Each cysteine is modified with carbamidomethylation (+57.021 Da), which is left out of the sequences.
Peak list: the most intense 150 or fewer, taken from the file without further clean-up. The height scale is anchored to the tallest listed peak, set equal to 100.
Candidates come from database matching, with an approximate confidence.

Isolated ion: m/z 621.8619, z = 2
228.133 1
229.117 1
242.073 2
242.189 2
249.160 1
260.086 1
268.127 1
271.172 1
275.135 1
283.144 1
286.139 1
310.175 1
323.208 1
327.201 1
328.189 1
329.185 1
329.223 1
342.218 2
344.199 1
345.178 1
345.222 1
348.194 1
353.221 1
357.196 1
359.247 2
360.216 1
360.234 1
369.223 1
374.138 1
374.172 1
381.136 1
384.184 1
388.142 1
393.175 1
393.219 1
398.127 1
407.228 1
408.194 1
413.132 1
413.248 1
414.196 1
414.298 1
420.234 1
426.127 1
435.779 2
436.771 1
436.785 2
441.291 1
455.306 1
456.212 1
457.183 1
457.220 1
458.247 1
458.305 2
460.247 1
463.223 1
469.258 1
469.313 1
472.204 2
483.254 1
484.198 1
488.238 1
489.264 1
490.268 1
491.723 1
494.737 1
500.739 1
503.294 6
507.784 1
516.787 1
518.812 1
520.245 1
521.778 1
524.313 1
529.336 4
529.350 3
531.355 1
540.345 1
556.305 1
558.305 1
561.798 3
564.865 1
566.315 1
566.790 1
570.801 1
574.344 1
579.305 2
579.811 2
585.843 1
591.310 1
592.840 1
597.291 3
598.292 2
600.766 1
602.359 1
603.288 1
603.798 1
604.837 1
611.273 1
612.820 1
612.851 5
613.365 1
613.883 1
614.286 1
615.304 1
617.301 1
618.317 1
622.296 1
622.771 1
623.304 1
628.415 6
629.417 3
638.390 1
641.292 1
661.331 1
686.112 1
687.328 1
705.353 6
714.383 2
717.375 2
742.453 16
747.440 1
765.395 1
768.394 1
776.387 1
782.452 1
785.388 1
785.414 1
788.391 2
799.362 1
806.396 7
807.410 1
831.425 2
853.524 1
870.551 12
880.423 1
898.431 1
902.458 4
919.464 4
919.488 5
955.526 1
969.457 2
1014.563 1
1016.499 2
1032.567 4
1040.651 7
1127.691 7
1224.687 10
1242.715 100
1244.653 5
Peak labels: 359.247: y3 +ALR, 458.305: y4 +V, 529.350: y5 +A, 628.415: y6 +V, 742.453: y7 +N, 870.551: y8 +K, 435.779: y8^2, 1040.651: y10 +GI, 1127.691: y11 +S, 260.086: b3 +DSG, 615.304: b6 +IKN, 714.383: b7 +V, 785.414: b8 +A, 955.526: b10 +VA, 271.172: y2-NH3, 342.218: y3-NH3, 441.291: y4-NH3, 853.524: y8-NH3, 242.073: b3-H2O, 483.254: b5-H2O, 597.291: b6-H2O, 768.394: b8-NH3, 469.258: b10-H2O^2, 612.851: precursor-H2O^2, 1242.715: precursor, 413.248: GIKN internal, 598.292: b6-H2O isotope, 629.417: y6 isotope
Candidate sequences: {"DSGIKNVAVALR": 0.99}
Mods: none; Calculated mass: 1241.7092 Da; Precursor error: +0.1 ppm; Matched intensity: 52%; Bond coverage: 10 of 11; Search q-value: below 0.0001; Protein's organism: Caulobacter vibrioides; Residues whose order the peaks leave open: L11-R12
Likely also present: DLNANDLEAAAK [z=2] - 229.117: b2, 414.196: b4, 489.264: y5, 717.375: y7, 831.425: y8, 902.458: y9, 1016.499: y10

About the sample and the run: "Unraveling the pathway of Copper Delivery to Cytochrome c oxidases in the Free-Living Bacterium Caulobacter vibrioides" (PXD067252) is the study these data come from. The sample comes from Caulobacter vibrioides NA1000. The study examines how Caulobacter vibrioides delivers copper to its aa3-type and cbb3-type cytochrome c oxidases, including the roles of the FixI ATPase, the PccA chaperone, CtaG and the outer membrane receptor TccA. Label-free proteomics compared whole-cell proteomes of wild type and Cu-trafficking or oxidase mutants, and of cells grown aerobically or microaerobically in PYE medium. The proteins had been digested by trypsin. MS/MS acquired on timsTOF Pro.